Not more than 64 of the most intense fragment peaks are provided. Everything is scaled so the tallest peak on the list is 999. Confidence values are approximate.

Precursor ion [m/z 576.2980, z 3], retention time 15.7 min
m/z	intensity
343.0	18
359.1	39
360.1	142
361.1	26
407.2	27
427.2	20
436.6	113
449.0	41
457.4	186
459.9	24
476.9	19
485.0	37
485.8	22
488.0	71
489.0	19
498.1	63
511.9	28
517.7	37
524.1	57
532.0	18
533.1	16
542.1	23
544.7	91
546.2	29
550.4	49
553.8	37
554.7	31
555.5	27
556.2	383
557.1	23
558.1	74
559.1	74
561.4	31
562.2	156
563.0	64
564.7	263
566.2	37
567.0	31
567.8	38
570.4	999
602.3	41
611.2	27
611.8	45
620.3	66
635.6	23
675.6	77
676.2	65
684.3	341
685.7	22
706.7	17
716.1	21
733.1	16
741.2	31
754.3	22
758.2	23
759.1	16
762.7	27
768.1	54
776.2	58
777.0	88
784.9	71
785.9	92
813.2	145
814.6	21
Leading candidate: (tmt)-EENRRPPSGDNAR - almost certain, 99%
Modifications: a TMT 6/10/11-plex tag on the N-terminus
Formula: C66[13C]4H116N25[15N]O25
Monoisotopic mass: 1725.8709 Da
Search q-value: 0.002
From protein: Elongin-A (ELOA, Q14241)
Taxon: Homo sapiens
Measured neutral mass: 1725.872 Da
Marked peaks:
343.0	18	none
359.1	39	b1
360.1	142	y3
361.1	26	y3 isotope
407.2	27	none
427.2	20	none
436.6	113	none
449.0	41	none
457.4	186	none
459.9	24	none
476.9	19	none
485.0	37	none
485.8	22	none
488.0	71	none
489.0	19	none
498.1	63	none
511.9	28	none
517.7	37	none
524.1	57	none
532.0	18	none
533.1	16	none
542.1	23	none
544.7	91	none
546.2	29	none
550.4	49	none
553.8	37	none
554.7	31	none
555.5	27	none
556.2	383	none
557.1	23	none
558.1	74	none
559.1	74	none
561.4	31	none
562.2	156	none
563.0	64	none
564.7	263	none
566.2	37	none
567.0	31	none
567.8	38	none
570.4	999	p-H2O 3+
602.3	41	b3
611.2	27	none
611.8	45	none
620.3	66	none
635.6	23	none
675.6	77	none
676.2	65	none
684.3	341	b10 2+
685.7	22	none
706.7	17	none
716.1	21	none
733.1	16	none
741.2	31	none
754.3	22	none
758.2	23	b4
759.1	16	none
762.7	27	none
768.1	54	none
776.2	58	none
777.0	88	b12 2+
784.9	71	none
785.9	92	none
813.2	145	y8
814.6	21	none

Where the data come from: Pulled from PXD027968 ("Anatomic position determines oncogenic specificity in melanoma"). This sample is of Homo sapiens origin. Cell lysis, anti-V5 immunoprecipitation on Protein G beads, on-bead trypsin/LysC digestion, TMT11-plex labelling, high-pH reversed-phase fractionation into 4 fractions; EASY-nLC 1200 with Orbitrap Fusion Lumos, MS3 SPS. Sample details: strain: WM3918; material: melanoma cells; genotype: CRKL overexpression; extract: anti-V5 immunoprecipitation; multiplexed groups: V5-tagged CRKL bait (6 replicates) and untagged CRKL control (5 replicates). Digestion protease: trypsin. Spectra were recorded on Orbitrap Fusion Lumos using CID fragmentation. Low-resolution MS/MS; allow 0.5 m/z on fragment masses.